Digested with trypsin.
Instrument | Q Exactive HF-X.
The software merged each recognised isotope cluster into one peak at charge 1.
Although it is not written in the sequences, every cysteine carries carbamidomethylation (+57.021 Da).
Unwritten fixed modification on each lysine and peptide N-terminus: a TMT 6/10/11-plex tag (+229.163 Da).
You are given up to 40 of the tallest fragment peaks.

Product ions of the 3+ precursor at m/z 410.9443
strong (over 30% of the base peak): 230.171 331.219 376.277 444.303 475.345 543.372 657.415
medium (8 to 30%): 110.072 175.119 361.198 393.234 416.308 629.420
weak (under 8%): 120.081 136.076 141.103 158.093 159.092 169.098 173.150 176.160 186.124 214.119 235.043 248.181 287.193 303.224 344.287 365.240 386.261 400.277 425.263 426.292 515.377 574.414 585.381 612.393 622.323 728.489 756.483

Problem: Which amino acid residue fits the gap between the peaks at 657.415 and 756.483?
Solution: Delta = 99.068; match: valine (V) (residue mass 99.068).

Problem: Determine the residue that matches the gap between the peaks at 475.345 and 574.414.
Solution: With a residue mass of 99.068, valine (V) matches the gap of 99.069.

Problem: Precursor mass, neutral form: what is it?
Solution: Taking the proton mass 1.00728 off the m/z and then multiplying by 3 gives 1229.811 Da.

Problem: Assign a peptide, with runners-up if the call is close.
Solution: {"TLVNVVK": "secure"}

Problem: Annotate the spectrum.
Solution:
mz,ion
376.28,y1
475.35,y2
574.41,y3
331.22,b1
444.30,b2
543.37,b3
657.42,b4
756.48,b5
426.29,b2-18
303.22,a1
416.31,a2
515.38,a3
629.42,a4
728.49,a5
186.12,int(VN-28)
214.12,int(VN)
230.17,cleaved tag

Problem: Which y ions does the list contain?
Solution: y1, y2 and y3.

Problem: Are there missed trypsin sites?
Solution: No.

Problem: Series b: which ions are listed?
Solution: b1, b2, b3, b4 and b5.